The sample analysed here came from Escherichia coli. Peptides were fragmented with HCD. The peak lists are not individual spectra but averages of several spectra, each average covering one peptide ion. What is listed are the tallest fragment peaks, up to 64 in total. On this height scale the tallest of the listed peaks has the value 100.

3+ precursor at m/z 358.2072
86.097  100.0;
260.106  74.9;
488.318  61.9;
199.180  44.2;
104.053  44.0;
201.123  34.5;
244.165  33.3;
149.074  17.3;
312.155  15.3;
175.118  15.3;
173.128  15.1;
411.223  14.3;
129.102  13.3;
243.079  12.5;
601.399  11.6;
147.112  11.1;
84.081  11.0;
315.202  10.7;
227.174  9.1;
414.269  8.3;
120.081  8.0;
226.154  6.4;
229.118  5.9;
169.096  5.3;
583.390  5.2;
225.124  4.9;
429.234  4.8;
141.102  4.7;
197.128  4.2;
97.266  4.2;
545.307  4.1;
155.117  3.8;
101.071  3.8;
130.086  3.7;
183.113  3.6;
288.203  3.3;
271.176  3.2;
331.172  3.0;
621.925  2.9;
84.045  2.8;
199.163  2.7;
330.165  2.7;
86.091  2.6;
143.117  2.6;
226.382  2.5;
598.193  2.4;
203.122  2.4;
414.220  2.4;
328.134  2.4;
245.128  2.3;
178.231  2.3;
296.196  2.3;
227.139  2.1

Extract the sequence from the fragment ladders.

Precursor record: m/z 358.2072 | charge 3+ | neutral mass 1071.600 Da.

Reading the y ions from the C-terminus, with water plus a proton (19.018) as the start:
y1 147.112: +128.094 = K
y2 244.165: +97.053 = P
y3 315.202: +71.037 = A
y4 414.269: +99.067 = V
y5 545.307: +131.038 = M
Delta mass, final y ion to intact peptide (MH+): 527.30 = a gap, not read here

b fragments, read from the N-terminus, starting with one proton (1.007):
b2 229.118: +228.111 = a gap, perhaps D + L/I, or E + V, or M + P
b3 330.165: +101.047 = T
b4 429.234: +99.069 = V

Given the precursor mass, the b ion at 429.234 and the y ion at 545.307 break bonds that are 99.07 apart: V

Putting the steps together: {228.111}TVVMVAPK. This is not a full sequence.

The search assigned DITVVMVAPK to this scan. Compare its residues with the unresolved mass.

DI weighs 228.111, for the gap of 228.111.
Total: 1071.600 Da calculated, 1071.600 Da from the precursor.

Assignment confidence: 0.99
Peak annotations:
| m/z | ion |
|---|---|
| 84.08 | K-NH3 immonium |
| 86.10 | L/I immonium |
| 104.05 | M immonium |
| 129.10 | y1-H2O |
| 130.09 | y1-NH3 |
| 141.10 | int. AP-CO |
| 147.11 | y1 |
| 169.10 | int. AP |
| 201.12 | a2 |
| 226.15 | y2-H2O |
| 227.14 | y2-NH3 |
| 229.12 | b2 |
| 244.17 | y2 |
| 312.16 | b3-H2O |
| 315.20 | y3 |
| 330.17 | b3 |
| 411.22 | b4-H2O |
| 414.27 | y4 |
| 429.23 | b4 |
| 545.31 | y5 |